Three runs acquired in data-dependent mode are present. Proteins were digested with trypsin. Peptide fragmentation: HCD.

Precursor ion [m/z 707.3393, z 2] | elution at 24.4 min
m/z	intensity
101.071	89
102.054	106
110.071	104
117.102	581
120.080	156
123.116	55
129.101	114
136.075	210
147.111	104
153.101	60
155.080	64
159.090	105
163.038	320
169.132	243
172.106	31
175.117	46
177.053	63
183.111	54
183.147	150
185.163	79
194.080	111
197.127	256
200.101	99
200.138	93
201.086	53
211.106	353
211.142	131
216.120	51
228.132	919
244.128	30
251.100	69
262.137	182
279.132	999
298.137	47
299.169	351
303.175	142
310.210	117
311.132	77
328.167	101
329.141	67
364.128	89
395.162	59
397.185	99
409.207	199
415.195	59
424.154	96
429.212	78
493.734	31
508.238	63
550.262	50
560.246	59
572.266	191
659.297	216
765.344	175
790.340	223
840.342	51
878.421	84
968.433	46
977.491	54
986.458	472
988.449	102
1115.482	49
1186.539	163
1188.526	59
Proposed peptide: VQAEPVMSYFDK
Estimated confidence: 0.99
Mods: none | Formula: C64H96N14O20S | Matched intensity: 55% | Bonds covered: 9 of 11 | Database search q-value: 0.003 | Precursor neutral mass: 1412.664 Da | Termini: one end was not made by the enzyme | Residues the ladder does not order: V1-Q2, P5-V6
Matched peaks:
228.132 → b2
986.458 → y8
211.106 → b2-NH3
299.169 → b3
197.127 → internal PV
169.132 → internal PV-CO
790.340 → y6
659.297 → y5
136.075 → immonium Y
409.207 → y3
572.266 → y4
262.137 → y2
1186.539 → y10
120.080 → immonium F
129.101 → y1-H2O
102.054 → immonium E
147.111 → y1
328.167 → internal PVM
200.101 → internal QA
200.138 → a2
101.071 → immonium Q
311.132 → internal QAE-H2O
251.100 → internal SY
329.141 → internal QAE
508.238 → b5-NH3
415.195 → internal PVMS
201.086 → internal AE
298.137 → internal AEP
493.734 → y8++
172.106 → internal QA-CO
244.128 → y2-H2O